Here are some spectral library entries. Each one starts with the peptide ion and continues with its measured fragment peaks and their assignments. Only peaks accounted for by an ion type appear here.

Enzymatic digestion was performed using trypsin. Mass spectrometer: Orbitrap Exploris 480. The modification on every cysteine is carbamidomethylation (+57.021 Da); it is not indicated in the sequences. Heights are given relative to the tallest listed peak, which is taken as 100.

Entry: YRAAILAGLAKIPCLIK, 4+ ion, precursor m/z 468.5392
```
(129.102 52) "y1-18";
(130.086 9) "y1-17";
(136.076 13) "immonium Y";
(143.118 18) "int. GL-28";
(147.113 16) "y1";
(157.134 9) "int. AI-28";
(171.113 9) "int. GL";
(183.149 3) "int. IP-28";
(185.128 6) "int. AI";
(199.180 8) "int. IL-28";
(200.139 13) "int. AK";
(211.145 4) "int. IP";
(227.176 5) "int. IL";
(242.151 14) "int. LAG";
(258.092 4) "int. PC";
(260.197 7) "y2";
(303.145 2) "b2-17";
(313.187 5) "int. AGLA";
(313.223 3) "int. LAK";
(315.685 2) "y5^2";
(370.246 3) "int. GLAK";
(371.175 13) "int. IPC";
(373.281 2) "y3";
(391.209 2) "b3";
(426.308 2) "int. LAKI";
(434.251 10) "a4";
(436.277 5) "y7^2";
(462.246 39) "b4";
(484.258 11) "int. IPCL";
(547.335 47) "a5";
(575.330 100) "b5";
(630.365 70) "y5";
(648.907 3) "y12^2";
(660.421 21) "a6";
(688.413 40) "b6";
(743.448 31) "y6";
(759.453 3) "b7";
(816.471 7) "b8";
(871.544 16) "y7";
(942.580 27) "y8";
(1055.661 7) "y9";
(1112.684 53) "y10";
(1183.723 49) "y11"
```
How sure: 99%